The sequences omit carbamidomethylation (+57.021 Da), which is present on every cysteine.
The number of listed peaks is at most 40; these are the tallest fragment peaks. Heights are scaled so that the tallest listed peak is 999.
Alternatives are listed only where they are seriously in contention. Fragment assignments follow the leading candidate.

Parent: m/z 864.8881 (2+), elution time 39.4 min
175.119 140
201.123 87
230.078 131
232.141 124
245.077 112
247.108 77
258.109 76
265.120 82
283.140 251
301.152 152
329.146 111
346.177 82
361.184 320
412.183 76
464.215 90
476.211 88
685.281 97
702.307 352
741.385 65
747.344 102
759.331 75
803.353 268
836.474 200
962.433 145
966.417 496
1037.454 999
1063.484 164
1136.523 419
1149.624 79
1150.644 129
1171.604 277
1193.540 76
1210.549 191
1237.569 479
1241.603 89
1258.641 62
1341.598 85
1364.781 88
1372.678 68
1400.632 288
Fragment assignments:
y1 +R: 175.119
y2 +G: 232.141
y3 +E: 361.184
y4 +D: 476.211
y6 +PE: 702.307
y7 +T: 803.353
y8 +Y: 966.417
y9 +A: 1037.454
y10 +V: 1136.523
y11 +T: 1237.569
y12 +Y: 1400.632
b3 +GDG: 230.078
b4 +V: 329.146
y6-NH3: 685.281
a4: 301.152
TV internal: 201.123
ED internal: 245.077
YT-H2O internal: 247.108
YT internal: 265.120
Possible peptides:
1. GDGVYTVAYTPEDEGR (confidence 99%)
Modified residues: none
Elemental formula: C74H109N19O29
Mass error: -1.3 ppm
Bonds covered: 12 of 15
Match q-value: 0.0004
Order not shown by the fragments: G1-G3, P11-E12

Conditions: Experimental condition: organism: Meandrina meandrites; material: coral nubbin (tissue with skeleton). enzyme=trypsin. These spectra were measured on Orbitrap Fusion Lumos.